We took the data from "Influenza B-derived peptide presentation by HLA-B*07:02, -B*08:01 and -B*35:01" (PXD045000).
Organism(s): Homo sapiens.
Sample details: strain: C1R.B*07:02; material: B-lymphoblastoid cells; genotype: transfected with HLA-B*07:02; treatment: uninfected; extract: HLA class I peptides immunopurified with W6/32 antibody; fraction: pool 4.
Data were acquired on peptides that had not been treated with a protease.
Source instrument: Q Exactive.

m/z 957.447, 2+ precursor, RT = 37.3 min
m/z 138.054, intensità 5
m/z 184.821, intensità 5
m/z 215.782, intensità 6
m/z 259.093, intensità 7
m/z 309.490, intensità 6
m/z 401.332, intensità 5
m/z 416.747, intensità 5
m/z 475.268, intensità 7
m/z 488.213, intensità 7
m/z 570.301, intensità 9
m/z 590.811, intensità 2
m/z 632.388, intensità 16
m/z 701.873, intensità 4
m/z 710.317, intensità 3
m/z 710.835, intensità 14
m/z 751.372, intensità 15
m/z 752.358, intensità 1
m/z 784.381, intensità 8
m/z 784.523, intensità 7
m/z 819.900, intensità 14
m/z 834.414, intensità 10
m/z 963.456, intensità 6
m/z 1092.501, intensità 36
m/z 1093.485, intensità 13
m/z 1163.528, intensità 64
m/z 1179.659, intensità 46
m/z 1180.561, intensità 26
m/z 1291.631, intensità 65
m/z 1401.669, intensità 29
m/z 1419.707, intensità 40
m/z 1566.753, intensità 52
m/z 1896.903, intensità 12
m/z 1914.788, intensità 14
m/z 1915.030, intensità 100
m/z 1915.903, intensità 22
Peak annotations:
ion	m/z
y6	751.372
b5	570.301
b7	834.414
b8	963.456
b9	1092.501
b10	1163.528
b11	1291.631
b13	1566.753
y2-H2O	259.093
b12-H2O	1401.669
internal-AKQF	475.268
Potential peptides: {"AQRDVTYEEAKQFAEE": "99%"}
Calculated monoisotopic mass: 1912.8803 Da; Intensity explained: 44%; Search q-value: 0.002; From protein: Ras-related protein Rab-14 (RAB14, P61106); Position in protein: 130-145; Species: Homo sapiens; Precursor neutral mass: 1912.879 Da